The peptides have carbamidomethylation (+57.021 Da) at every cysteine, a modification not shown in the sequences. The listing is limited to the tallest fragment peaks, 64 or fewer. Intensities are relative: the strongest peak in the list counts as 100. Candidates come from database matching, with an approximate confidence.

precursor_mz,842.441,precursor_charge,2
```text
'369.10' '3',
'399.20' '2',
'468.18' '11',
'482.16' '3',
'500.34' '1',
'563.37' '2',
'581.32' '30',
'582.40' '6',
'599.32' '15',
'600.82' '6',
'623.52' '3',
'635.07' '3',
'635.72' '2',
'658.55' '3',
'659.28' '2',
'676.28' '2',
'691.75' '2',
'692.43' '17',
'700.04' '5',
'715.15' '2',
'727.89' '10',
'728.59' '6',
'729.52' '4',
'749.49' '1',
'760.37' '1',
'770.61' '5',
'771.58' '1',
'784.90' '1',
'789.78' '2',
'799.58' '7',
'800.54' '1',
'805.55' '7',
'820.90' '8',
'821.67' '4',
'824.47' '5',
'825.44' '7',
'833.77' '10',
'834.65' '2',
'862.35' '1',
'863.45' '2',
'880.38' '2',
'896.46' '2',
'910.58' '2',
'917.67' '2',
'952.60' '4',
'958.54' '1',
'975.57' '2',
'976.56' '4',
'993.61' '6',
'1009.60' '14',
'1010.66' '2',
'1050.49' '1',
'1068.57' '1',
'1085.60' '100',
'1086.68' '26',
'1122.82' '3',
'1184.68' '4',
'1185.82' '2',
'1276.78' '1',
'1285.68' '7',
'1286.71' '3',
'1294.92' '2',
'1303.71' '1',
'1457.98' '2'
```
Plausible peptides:
1. DAVITVPAFFNQAER(+6), 99%
PTMs: a heavy SILAC label on R15 | Elemental formula: C70[13C]6H116N20O23 | Theoretical neutral mass: 1682.8723 Da | Intensity explained: 50% | Bonds covered: 4 of 14 | Protein match: Hypoxia up-regulated protein 1 (Hyou1, Q9JKR6) | Protein's organism: Mus musculus | Observed mass: 1682.867 Da | Stretches of unproven order: D1-V3, I4-T5, P7-Q12, A13-R15
Peaks accounted for: 1085.60 = y9+ | 1184.68 = y10+ | 700.04 = y12++ | 500.34 = b5+ | 599.32 = b6+ | 1303.71 = b12+ | 482.16 = b5-H2O+ | 581.32 = b6-H2O+ | 749.49 = b8-H2O+ | 896.46 = b9-H2O+ | 833.77 = parent-H2O++ | 1086.68 = y9+ 13C | 1185.82 = y10+ 13C

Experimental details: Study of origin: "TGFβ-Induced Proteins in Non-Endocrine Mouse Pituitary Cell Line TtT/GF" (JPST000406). Species: Mus musculus. The peptides come from proteins digested with trypsin. Mass spectrometer: LTQ Orbitrap. Fragment m/z values are accurate only to about 0.5.